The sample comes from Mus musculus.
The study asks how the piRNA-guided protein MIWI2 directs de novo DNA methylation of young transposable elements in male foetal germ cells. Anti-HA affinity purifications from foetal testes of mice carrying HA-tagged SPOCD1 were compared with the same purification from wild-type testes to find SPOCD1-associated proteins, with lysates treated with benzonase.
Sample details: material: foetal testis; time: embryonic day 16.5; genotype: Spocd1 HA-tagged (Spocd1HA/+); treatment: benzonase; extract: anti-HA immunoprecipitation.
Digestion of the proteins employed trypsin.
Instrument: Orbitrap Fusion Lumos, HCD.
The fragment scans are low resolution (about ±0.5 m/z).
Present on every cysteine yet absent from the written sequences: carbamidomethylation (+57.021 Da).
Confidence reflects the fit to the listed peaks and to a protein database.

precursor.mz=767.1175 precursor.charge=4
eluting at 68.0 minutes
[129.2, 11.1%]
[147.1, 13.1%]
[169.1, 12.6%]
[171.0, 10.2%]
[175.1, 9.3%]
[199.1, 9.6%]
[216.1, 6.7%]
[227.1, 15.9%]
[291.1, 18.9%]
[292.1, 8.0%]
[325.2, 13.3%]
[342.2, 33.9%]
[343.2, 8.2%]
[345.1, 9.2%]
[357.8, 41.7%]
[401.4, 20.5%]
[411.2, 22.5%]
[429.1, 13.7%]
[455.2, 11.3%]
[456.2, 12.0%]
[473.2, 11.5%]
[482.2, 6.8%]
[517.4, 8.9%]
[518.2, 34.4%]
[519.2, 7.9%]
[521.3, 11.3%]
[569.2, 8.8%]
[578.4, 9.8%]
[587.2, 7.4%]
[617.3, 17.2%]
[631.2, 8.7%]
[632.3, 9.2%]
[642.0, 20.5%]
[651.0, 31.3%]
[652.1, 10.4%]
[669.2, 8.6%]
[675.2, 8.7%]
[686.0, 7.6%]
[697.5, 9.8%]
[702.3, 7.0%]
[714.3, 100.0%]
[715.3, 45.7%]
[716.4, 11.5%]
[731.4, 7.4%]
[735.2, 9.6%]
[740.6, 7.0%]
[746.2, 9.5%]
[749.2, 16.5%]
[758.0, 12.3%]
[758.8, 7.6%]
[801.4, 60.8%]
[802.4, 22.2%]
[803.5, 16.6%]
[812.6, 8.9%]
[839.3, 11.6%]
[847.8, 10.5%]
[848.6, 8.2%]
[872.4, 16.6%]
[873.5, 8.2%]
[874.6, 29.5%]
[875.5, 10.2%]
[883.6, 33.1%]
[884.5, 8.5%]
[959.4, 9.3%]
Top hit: QSEQPVKPVGPVM[+15.9949]DDAAPEDSASPVSQQR [confident]
Monoisotopic mass: 3064.4408 Da
Observed mass: 3064.441 Da
Residues whose order the peaks leave open: Q1-S2, P5-V6, K7-M13, P18-D20, S26-Q28
Ion assignments:
[129.2, 11.1%] [?]
[147.1, 13.1%] [?]
[169.1, 12.6%] [?]
[171.0, 10.2%] [?]
[175.1, 9.3%] [y1+]
[199.1, 9.6%] [b2-NH3+]
[216.1, 6.7%] [b2+]
[227.1, 15.9%] [?]
[291.1, 18.9%] [?]
[292.1, 8.0%] [?]
[325.2, 13.3%] [?]
[342.2, 33.9%] [?]
[343.2, 8.2%] [?]
[345.1, 9.2%] [b3+]
[357.8, 41.7%] [y6++]
[401.4, 20.5%] [y7++]
[411.2, 22.5%] [?]
[429.1, 13.7%] [?]
[455.2, 11.3%] [b4-H2O+]
[456.2, 12.0%] [b4-NH3+]
[473.2, 11.5%] [b4+]
[482.2, 6.8%] [?]
[517.4, 8.9%] [?]
[518.2, 34.4%] [y4+]
[519.2, 7.9%] [y4+ M+1]
[521.3, 11.3%] [?]
[569.2, 8.8%] [?]
[578.4, 9.8%] [?]
[587.2, 7.4%] [?]
[617.3, 17.2%] [y5+]
[631.2, 8.7%] [?]
[632.3, 9.2%] [?]
[642.0, 20.5%] [?]
[651.0, 31.3%] [y12++]
[652.1, 10.4%] [?]
[669.2, 8.6%] [b6+]
[675.2, 8.7%] [?]
[686.0, 7.6%] [?]
[697.5, 9.8%] [b13++]
[702.3, 7.0%] [?]
[714.3, 100.0%] [y6+]
[715.3, 45.7%] [y6+ M+1]
[716.4, 11.5%] [?]
[731.4, 7.4%] [?]
[735.2, 9.6%] [?]
[740.6, 7.0%] [?]
[746.2, 9.5%] [?]
[749.2, 16.5%] [?]
[758.0, 12.3%] [?]
[758.8, 7.6%] [?]
[801.4, 60.8%] [y7+]
[802.4, 22.2%] [y7+ M+1]
[803.5, 16.6%] [?]
[812.6, 8.9%] [b15++]
[839.3, 11.6%] [?]
[847.8, 10.5%] [b16++]
[848.6, 8.2%] [?]
[872.4, 16.6%] [y8+]
[873.5, 8.2%] [y8+ M+1]
[874.6, 29.5%] [?]
[875.5, 10.2%] [?]
[883.6, 33.1%] [b17++]
[884.5, 8.5%] [?]
[959.4, 9.3%] [y9+]